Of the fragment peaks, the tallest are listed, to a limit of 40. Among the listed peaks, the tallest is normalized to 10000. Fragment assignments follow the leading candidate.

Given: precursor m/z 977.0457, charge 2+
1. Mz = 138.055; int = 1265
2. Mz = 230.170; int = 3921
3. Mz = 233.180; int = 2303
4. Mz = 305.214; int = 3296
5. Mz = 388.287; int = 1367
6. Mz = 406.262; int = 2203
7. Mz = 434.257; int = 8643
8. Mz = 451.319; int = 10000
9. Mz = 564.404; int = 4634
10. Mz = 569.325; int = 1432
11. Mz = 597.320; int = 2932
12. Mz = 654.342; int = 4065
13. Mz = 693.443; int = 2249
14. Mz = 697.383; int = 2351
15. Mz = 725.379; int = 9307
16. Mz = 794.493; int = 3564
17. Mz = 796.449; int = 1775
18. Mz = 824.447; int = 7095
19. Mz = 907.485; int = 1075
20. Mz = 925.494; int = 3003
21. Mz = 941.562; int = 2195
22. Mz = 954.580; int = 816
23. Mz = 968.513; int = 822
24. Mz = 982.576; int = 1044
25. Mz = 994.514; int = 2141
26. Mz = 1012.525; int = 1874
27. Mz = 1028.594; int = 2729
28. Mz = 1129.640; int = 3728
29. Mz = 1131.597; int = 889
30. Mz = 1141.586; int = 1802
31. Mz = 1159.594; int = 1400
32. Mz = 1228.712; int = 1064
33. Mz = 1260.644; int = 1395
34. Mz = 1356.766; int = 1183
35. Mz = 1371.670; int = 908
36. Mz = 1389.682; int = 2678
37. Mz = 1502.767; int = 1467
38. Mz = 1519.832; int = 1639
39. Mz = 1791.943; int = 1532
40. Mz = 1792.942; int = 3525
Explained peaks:
451.319 y1
564.404 y2
693.443 y3
794.493 y4
941.562 y5
1028.594 y6
1129.640 y7
1228.712 y8
1356.766 y10
1519.832 y11
434.257 b1
597.320 b2
654.342 b3
725.379 b4
824.447 b5
925.494 b6
1012.525 b7
1159.594 b8
1260.644 b9
1389.682 b10
1502.767 b11
907.485 b6-H2O
994.514 b7-H2O
1141.586 b8-H2O
1371.670 b10-H2O
406.262 a1
569.325 a2
697.383 a4
796.449 a5
1131.597 a8
305.214 tag ion
Peptide: (+304.21)-EYGAVTSFTELK(+304.21) - near certain, 99%
PTMs: a TMTpro tag on the N-terminus and a TMTpro tag on K12 | Molecular formula: C77[13C]14H143N15[15N]4O27 | Theoretical neutral mass: 1952.0752 Da | Precursor mass error: +0.8 ppm | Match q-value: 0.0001 | Source protein: Transforming growth factor beta receptor type 3 (Tgfbr3, O88393) | Position in protein: 169-180

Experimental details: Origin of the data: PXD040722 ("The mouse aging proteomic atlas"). Material from Mus musculus was analysed. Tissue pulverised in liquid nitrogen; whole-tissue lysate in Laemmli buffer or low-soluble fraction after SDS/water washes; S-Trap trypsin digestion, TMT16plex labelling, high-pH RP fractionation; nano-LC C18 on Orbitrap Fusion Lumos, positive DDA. Enzyme used for proteolysis: trypsin. Measured on Orbitrap Fusion Lumos.